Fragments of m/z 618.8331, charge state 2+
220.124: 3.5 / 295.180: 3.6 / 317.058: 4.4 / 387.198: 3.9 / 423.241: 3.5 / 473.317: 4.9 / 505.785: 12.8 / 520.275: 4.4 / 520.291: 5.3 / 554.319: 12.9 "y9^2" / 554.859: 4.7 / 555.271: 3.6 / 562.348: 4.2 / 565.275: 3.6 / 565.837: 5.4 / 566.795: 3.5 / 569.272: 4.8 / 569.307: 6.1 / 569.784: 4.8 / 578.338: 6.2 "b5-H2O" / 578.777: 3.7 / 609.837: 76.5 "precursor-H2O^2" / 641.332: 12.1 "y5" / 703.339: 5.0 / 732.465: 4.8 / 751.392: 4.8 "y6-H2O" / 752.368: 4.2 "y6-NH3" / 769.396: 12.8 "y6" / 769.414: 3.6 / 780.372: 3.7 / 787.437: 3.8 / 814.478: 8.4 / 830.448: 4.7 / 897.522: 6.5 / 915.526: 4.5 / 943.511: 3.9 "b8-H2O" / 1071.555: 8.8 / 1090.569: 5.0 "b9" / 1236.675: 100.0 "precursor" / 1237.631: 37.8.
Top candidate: EPIKQHVEEK - 99%
Modifications: none
Elemental formula: C54H89N15O18
Calculated mass: 1235.6510 Da
Precursor mass error: +0.5 ppm
Backbone bonds with an ion: 4 of 9
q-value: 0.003
Specificity: one end was not made by the enzyme
Order taken from the database: P2-K4, H6-E9

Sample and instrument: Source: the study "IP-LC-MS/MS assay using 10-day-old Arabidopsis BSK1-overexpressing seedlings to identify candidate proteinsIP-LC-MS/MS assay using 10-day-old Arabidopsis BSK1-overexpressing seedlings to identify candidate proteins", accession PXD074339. The sample was prepared from Arabidopsis thaliana. Protease used: trypsin. Recorded with CID fragmentation (instrument: timsTOF Pro).